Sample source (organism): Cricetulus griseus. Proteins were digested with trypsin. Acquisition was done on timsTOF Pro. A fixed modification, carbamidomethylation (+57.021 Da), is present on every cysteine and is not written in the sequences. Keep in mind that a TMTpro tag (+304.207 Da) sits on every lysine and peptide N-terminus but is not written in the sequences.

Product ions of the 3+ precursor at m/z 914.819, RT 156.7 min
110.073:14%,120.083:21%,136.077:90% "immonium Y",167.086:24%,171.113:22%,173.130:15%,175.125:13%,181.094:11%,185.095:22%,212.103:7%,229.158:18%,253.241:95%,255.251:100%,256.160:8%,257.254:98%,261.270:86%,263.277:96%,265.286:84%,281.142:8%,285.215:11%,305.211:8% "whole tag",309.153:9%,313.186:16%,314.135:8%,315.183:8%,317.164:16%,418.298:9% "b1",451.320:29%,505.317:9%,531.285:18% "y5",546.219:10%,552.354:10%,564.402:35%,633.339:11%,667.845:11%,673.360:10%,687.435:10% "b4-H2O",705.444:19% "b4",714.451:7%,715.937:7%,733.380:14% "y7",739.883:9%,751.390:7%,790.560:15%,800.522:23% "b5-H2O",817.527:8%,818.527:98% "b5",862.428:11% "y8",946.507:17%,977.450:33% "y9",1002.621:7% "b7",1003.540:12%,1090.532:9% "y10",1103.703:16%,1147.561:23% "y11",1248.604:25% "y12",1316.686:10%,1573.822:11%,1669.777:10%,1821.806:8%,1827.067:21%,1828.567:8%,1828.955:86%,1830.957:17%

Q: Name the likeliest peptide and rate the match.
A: LSISLPSYESLTGLDETTPTGTR
Confidence in the match: firm, 99%

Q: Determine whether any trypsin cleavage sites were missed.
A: Zero.

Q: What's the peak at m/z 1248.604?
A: It is y12 at m/z 1248.604: the last 12 residues (TGLDETTPTGTR), charge 1+.

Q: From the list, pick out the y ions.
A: y5, y7, y8, y9, y10, y11 and y12.

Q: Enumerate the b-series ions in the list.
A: b1, b4, b5 and b7.